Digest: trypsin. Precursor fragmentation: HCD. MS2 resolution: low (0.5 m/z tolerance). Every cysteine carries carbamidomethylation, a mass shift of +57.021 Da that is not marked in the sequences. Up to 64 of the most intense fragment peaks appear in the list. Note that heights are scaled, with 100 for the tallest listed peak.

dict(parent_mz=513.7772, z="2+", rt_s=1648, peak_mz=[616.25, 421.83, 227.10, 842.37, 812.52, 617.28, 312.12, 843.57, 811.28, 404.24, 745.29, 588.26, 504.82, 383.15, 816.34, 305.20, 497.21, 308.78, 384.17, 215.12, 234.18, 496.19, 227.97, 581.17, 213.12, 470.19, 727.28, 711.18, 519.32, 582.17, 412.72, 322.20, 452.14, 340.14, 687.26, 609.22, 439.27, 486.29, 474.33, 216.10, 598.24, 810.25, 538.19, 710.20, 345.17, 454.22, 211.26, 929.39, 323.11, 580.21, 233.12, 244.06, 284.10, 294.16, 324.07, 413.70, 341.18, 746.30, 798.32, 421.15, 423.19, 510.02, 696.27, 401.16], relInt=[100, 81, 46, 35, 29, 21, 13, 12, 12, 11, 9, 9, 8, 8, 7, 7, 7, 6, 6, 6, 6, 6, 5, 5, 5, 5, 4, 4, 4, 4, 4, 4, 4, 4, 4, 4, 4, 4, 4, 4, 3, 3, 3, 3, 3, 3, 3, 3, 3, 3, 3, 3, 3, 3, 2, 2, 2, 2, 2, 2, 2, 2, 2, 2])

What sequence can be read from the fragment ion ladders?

The 2+ precursor ion, m/z 513.7772, has neutral mass 1025.540 Da.

y series, read from the C-terminus, starting from water plus a proton (19.018):
y2 234.18: +215.16 = a gap consistent with K/Q + S, or N + T
y3 305.20: +71.02 = A
y4 404.24: +99.04 = V
y5 519.32: +115.08 = D
y6 616.25: +96.93 = P
y7 745.29: +129.04 = E
y8 842.37: +97.08 = P
Spacing between the final y ion and MH+: 184.18 = a gap consistent with A + L/I, or P + S

Combined: [184.18 Da]PEPDVA[215.16 Da]. These steps give only the mass of each gap.

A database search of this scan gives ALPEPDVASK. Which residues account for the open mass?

Gap 184.18 -> AL (184.121)
Gap 215.16 -> SK (215.127)
Whole peptide: calculated 1025.539 Da, measured 1025.540.

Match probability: 99%
Fragment annotation:
m/z 234.18: y2
m/z 305.20: y3
m/z 383.15: a4
m/z 404.24: y4
m/z 421.83: y8^2+
m/z 504.82: prec-18^2+
m/z 519.32: y5
m/z 616.25: y6
m/z 617.28: y6 isotope
m/z 727.28: y7-18
m/z 745.29: y7
m/z 746.30: y7 isotope
m/z 842.37: y8